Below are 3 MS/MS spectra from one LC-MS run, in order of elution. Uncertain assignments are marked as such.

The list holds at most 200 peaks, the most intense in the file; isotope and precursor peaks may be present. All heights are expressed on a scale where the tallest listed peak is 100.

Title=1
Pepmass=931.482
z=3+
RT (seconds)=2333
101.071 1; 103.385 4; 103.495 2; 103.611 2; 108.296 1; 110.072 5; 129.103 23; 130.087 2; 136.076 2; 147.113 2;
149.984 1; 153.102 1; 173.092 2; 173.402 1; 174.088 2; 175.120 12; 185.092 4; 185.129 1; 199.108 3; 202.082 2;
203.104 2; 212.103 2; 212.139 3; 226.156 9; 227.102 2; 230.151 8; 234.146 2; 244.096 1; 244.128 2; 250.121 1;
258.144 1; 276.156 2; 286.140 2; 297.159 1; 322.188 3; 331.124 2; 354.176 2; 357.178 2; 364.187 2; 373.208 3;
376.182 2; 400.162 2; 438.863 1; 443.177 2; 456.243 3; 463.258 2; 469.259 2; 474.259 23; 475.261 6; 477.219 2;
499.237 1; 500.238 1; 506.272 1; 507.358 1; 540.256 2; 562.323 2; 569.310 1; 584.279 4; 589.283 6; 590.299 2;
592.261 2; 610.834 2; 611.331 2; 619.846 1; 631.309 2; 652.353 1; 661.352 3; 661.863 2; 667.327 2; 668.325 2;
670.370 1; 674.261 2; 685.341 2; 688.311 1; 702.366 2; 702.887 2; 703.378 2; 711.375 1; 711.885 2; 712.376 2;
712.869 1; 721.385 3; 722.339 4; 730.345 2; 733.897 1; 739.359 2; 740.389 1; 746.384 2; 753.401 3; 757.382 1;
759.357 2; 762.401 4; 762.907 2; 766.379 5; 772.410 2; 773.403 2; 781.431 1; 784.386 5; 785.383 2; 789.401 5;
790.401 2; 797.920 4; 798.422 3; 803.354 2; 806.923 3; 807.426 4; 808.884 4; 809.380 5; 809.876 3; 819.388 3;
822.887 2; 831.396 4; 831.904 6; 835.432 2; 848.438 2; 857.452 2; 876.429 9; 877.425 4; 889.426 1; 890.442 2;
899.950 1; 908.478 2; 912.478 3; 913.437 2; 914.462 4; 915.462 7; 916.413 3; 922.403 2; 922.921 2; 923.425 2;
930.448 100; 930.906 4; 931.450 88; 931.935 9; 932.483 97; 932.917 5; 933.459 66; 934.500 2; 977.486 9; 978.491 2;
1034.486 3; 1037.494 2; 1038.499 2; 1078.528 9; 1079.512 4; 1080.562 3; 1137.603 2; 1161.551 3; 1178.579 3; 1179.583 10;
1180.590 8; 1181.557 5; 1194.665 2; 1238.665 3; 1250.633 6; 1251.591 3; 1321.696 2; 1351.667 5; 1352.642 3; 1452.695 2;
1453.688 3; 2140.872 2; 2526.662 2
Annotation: 147.113 [y1 +K], 276.156 [y2 +E], 474.259 [y4 +PT], 589.283 [y5 +D], 702.366 [y6 +I], 789.401 [y7 +S], 876.429 [y8 +S], 977.486 [y9 +T], 1078.528 [y10 +T], 1179.583 [y11 +T], 590.299 [y11++], 1250.633 [y12 +A], 1351.667 [y13 +T], 1452.695 [y14 +T], 230.151 [b2 +TK], 569.310 [b11++], 1238.665 [b12 +T], 619.846 [b12++], 670.370 [b13++ +T], 806.923 [b16++ +TTA], 857.452 [b17++ +T], 129.103 [y1-H2O], 130.087 [y1-NH3], 258.144 [y2-H2O], 456.243 [y4-H2O], 286.140 [y5-H2O++], 685.341 [y6-NH3], 1161.551 [y11-H2O], 667.327 [y13-H2O++], 819.388 [y16-NH3++], 212.139 [b2-H2O], 610.834 [b12-H2O++], 1321.696 [b13-H2O], 661.352 [b13-H2O++], 661.863 [b13-NH3++], 711.885 [b14-H2O++], 712.376 [b14-NH3++], 762.401 [b15-H2O++], 797.920 [b16-H2O++], 848.438 [b17-H2O++], 443.177 [DPTE internal], 475.261 [y4 isotope], 611.331 [b12-H2O++ isotope], 762.907 [b15-H2O++ isotope], 790.401 [y7 isotope], 798.422 [b16-H2O++ isotope], 807.426 [b16++ isotope], 877.425 [y8 isotope], 978.491 [y9 isotope], 1180.590 [y11 isotope], 1453.688 [y14 isotope]
Leading candidate: TKPKPNTPTTATTTTATTTSSIDPTEK as its M+1 isotope - likely, 65%; or TKPKPN[Deamidated]TPTTATTTTATTTSSIDPTEK - long shot, 35%

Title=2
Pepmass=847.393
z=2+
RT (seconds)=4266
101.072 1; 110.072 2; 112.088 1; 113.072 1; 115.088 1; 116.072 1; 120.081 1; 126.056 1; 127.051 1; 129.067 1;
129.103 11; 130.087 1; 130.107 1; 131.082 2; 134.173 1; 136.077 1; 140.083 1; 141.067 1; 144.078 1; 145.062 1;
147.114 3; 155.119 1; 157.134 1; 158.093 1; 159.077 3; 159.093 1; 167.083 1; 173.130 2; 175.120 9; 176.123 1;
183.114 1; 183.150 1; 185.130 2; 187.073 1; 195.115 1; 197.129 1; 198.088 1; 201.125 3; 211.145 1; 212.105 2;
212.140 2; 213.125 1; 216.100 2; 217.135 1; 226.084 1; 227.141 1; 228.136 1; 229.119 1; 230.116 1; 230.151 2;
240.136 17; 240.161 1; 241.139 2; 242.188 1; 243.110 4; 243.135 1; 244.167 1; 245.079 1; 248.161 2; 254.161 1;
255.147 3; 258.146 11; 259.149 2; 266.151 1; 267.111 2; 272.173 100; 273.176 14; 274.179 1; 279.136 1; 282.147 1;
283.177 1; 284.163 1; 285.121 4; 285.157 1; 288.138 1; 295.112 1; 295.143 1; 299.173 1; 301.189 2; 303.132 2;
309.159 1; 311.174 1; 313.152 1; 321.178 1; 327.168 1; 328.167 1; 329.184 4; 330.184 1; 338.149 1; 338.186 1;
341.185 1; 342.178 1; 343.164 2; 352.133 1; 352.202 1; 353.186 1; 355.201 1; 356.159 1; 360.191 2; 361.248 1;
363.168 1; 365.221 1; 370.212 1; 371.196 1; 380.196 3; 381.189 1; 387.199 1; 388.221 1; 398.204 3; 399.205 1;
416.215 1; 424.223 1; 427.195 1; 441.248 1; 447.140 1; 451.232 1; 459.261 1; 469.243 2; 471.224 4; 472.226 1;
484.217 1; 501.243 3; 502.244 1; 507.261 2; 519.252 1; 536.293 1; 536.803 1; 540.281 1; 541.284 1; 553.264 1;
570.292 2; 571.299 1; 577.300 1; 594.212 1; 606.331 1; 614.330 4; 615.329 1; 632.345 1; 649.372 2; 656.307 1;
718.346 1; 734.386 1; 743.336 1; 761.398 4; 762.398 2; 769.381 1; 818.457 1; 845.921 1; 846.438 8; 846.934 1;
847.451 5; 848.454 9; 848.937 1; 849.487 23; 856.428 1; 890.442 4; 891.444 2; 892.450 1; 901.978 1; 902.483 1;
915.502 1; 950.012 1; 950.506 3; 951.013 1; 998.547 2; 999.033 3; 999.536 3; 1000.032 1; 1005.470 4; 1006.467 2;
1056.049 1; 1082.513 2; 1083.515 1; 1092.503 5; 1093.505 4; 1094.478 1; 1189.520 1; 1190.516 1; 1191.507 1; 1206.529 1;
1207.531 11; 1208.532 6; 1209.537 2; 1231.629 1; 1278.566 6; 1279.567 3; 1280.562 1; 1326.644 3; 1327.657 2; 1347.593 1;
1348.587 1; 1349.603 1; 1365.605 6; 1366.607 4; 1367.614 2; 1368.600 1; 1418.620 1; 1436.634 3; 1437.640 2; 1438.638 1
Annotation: 175.120 [y1 +R], 272.173 [y2 +P], 387.199 [y3 +D], 501.243 [y4 +N], 614.330 [y5 +I], 761.398 [y6 +F], 890.442 [y7 +E], 1005.470 [y8 +D], 1092.503 [y9 +S], 1207.531 [y10 +N[Deamidated]], 1278.566 [y11 +A], 1365.605 [y12 +S], 1436.634 [y13 +A], 145.062 [b2 +GS], 258.146 [b3 +I], 329.184 [b4 +A], 416.215 [b5 +S], 158.093 [y1-NH3], 254.161 [y2-H2O], 255.147 [y2-NH3], 484.217 [y4-NH3], 1189.520 [y10-H2O], 1347.593 [y12-H2O], 1418.620 [y13-H2O], 127.051 [b2-H2O], 240.136 [b3-H2O], 311.174 [b4-H2O], 398.204 [b5-H2O], 469.243 [b6-H2O], 230.151 [a3], 301.189 [a4], 388.221 [a5], 131.082 [AS-CO internal], 141.067 [AS-H2O internal], 157.134 [IA-CO internal], 159.077 [AS internal], 173.130 [SI-CO internal], 183.114 [SI-H2O internal], 185.130 [IA internal], 187.073 [AN[Deamidated] internal], 201.125 [SI internal], 212.105 [ASA-H2O internal], 228.136 [IN internal], 230.116 [ASA internal], 245.079 [DE internal], 343.164 [IND internal], 447.140 [N[Deamidated]SDE internal], 112.088 [imm(R-NH3)], 120.081 [imm(F)], 176.123 [y1 isotope], 241.139 [b3-H2O isotope], 259.149 [b3 isotope], 273.176 [y2 isotope], 274.179 [y2 2nd isotope], 330.184 [b4 isotope], 399.205 [b5-H2O isotope], 502.244 [y4 isotope], 615.329 [y5 isotope], 762.398 [y6 isotope], 891.444 [y7 isotope], 892.450 [y7 2nd isotope], 1006.467 [y8 isotope], 1093.505 [y9 isotope], 1208.532 [y10 isotope], 1209.537 [y10 2nd isotope], 1279.567 [y11 isotope], 1280.562 [y11 2nd isotope], 1348.587 [y12-H2O isotope], 1366.607 [y12 isotope], 1367.614 [y12 2nd isotope], 1437.640 [y13 isotope], 1438.638 [y13 2nd isotope]
Leading candidate: GSIASAN[Deamidated]SDEFINDPR - near certain, 99%

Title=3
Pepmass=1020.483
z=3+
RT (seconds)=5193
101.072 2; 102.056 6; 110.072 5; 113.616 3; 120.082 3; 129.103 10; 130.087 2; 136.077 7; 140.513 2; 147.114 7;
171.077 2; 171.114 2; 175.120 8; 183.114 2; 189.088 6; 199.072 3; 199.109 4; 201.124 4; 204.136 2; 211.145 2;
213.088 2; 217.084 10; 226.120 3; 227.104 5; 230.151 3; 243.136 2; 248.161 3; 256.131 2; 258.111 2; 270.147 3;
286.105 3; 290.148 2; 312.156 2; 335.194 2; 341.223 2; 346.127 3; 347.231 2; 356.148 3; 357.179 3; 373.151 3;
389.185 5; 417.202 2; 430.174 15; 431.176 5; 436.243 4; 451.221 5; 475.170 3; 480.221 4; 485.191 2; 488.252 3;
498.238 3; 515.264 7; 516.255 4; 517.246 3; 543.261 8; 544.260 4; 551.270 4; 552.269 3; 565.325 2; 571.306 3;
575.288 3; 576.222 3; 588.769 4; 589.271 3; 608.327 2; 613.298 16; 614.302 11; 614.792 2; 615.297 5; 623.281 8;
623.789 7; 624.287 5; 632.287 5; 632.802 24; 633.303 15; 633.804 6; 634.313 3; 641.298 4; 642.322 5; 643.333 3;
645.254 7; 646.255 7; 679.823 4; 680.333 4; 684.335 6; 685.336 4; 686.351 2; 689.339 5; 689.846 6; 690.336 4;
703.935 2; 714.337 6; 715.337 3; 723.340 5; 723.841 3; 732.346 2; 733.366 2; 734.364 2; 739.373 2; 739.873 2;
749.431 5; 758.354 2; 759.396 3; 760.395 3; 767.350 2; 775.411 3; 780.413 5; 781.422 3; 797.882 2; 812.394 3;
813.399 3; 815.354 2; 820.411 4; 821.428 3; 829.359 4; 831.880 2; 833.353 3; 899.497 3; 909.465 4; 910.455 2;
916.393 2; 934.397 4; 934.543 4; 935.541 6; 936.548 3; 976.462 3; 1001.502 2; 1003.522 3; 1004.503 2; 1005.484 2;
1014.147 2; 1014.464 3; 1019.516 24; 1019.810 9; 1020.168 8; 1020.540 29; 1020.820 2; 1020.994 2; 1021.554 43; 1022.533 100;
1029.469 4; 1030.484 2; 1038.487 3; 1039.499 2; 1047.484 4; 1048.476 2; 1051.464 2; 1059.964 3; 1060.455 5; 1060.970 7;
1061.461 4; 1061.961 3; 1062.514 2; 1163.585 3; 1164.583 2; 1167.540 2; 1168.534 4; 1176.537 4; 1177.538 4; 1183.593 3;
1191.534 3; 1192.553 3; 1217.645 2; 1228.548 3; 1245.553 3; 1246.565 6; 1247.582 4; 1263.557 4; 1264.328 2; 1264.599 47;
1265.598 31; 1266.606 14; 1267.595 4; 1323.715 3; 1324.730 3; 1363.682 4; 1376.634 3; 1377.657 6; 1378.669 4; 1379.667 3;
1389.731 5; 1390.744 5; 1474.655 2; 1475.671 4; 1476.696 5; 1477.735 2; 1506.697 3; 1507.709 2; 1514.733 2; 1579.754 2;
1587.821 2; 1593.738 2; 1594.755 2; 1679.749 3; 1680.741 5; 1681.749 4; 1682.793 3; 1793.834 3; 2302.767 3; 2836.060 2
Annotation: 147.114 [y1 +K], 248.161 [y2 +T], 335.194 [y3 +S], 436.243 [y4 +T], 551.270 [y5 +D], 780.413 [y7 +TK], 909.465 [y8 +E], 1038.487 [y9 +E], 1167.540 [y10 +E], 1264.599 [y11 +P], 632.802 [y11++], 1377.657 [y12 +L], 689.339 [y12++], 1506.697 [y13 +E], 1593.738 [y14 +S], 1793.834 [y16 +LS], 1005.484 [y18++ +ES], 217.084 [b2 +SE], 346.127 [b3 +E], 475.170 [b4 +E], 576.222 [b5 +T], 833.353 [b7 +KE], 934.397 [b8 +T], 1047.484 [b9 +I], 1176.537 [b10 +E], 588.769 [b10++], 1263.557 [b11 +S], 632.287 [b11++], 1376.634 [b12 +L], 732.346 [b13++ +S], 1679.749 [b15 +SE], 129.103 [y1-H2O], 130.087 [y1-NH3], 230.151 [y2-H2O], 1246.565 [y11-H2O], 680.333 [y12-H2O++], 1168.534 [y21-NH3++], 1476.696 [y26-NH3++], 199.072 [b2-H2O], 815.354 [b7-H2O], 916.393 [b8-H2O], 1029.469 [b9-H2O], 1245.553 [b11-H2O], 623.281 [b11-H2O++], 679.823 [b12-H2O++], 723.340 [b13-H2O++], 767.350 [b14-NH3++], 831.880 [b15-NH3++], 189.088 [a2], 356.148 [PEE internal], 417.202 [ESLS internal], 485.191 [PEEE internal], 714.337 [PEEETK internal], 102.056 [imm(E)], 552.269 [y5 isotope], 589.271 [b10++ isotope], 633.303 [y11++ isotope], 633.804 [y11++ 2nd isotope], 689.846 [y12++ isotope], 715.337 [PEEETK internal isotope], 723.841 [b13-H2O++ isotope], 781.422 [y7 isotope], 1039.499 [y9 isotope], 1177.538 [b10 isotope], 1265.598 [y11 isotope], 1266.606 [y11 2nd isotope], 1378.669 [y12 isotope], 1379.667 [y12 2nd isotope], 1507.709 [y13 isotope], 1594.755 [y14 isotope], 1680.741 [b15 isotope], 1681.749 [b15 2nd isotope]
Leading candidate: SEEETKETIESLSSELPEEETKDTSTK as its M+3 isotope - near certain, 99%

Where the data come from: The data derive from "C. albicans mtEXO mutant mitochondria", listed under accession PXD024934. The analysed material came from Candida albicans. The sample: material: isolated mitochondria; extract: FASP trypsin digest. The enzyme used for digestion was trypsin. Mass spectrometer LTQ Orbitrap Elite, fragmentation HCD.